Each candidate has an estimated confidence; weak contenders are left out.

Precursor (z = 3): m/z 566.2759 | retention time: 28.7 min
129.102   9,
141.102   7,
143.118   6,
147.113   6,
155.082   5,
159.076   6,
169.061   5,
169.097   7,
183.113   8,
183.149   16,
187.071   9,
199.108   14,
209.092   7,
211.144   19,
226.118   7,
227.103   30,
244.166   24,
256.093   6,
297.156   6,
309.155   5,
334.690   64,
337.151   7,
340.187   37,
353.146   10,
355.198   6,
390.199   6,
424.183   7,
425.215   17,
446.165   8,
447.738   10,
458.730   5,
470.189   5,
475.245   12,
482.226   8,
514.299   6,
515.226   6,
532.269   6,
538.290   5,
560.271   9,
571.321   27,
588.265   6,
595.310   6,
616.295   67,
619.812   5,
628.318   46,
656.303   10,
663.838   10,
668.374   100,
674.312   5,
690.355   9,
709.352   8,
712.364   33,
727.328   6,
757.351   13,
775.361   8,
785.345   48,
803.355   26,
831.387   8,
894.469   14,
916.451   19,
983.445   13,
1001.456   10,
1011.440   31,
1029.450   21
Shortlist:
1. EGSPAPLEPEPGAAQPK plus a sodium ion in place of a proton (+21.982 Da), site not determined	fairly confident, 90%
Protein match: Forkhead box protein K2 (FOXK2, Q01167)
Position in protein: 396-412
Precursor neutral mass: 1695.806 Da
Fragment annotation:
129.102   9 <y1-H2O>,
141.102   7 <PA-CO internal>,
143.118   6 <unassigned>,
147.113   6 <y1>,
155.082   5 <PG internal>,
159.076   6 <a2>,
169.061   5 <b2-H2O>,
169.097   7 <PA internal>,
183.113   8 <unassigned>,
183.149   16 <PL-CO internal>,
187.071   9 <b2>,
199.108   14 <PE-CO internal>,
209.092   7 <PE-H2O internal>,
211.144   19 <PL internal>,
226.118   7 <QP internal>,
227.103   30 <PE internal>,
244.166   24 <y2>,
256.093   6 <b3-H2O>,
297.156   6 <AQP internal>,
309.155   5 <unassigned>,
334.690   64 <y7++>,
337.151   7 <unassigned>,
340.187   37 <unassigned>,
353.146   10 <b4-H2O>,
355.198   6 <y3-NH3>,
390.199   6 <unassigned>,
424.183   7 <b5-H2O>,
425.215   17 <PGAAQ internal>,
446.165   8 <unassigned>,
447.738   10 <y9++>,
458.730   5 <unassigned>,
470.189   5 <unassigned>,
475.245   12 <y14+++>,
482.226   8 <unassigned>,
514.299   6 <y5>,
515.226   6 <unassigned>,
532.269   6 <unassigned>,
538.290   5 <unassigned>,
560.271   9 <precursor-H2O+++>,
571.321   27 <y6>,
588.265   6 <PLE[Cation:Na]PE internal>,
595.310   6 <unassigned>,
616.295   67 <unassigned>,
619.812   5 <y12-NH3++>,
628.318   46 <y12++>,
656.303   10 <unassigned>,
663.838   10 <y13++>,
668.374   100 <y7>,
674.312   5 <unassigned>,
690.355   9 <unassigned>,
709.352   8 <unassigned>,
712.364   33 <y14++>,
727.328   6 <unassigned>,
757.351   13 <unassigned>,
775.361   8 <a8>,
785.345   48 <b8-H2O>,
803.355   26 <b8>,
831.387   8 <unassigned>,
894.469   14 <y9>,
916.451   19 <unassigned>,
983.445   13 <unassigned>,
1001.456   10 <a10>,
1011.440   31 <b10-H2O>,
1029.450   21 <b10>

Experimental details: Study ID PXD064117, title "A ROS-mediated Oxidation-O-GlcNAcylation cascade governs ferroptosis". Taxon: Homo sapiens. Sample details: material: immunoprecipitated FOXK2 protein; extract: FOXK2 immunoprecipitation, S-Trap digest. Digestion protease: trypsin. Instrument: Orbitrap Fusion Lumos; fragmentation: HCD.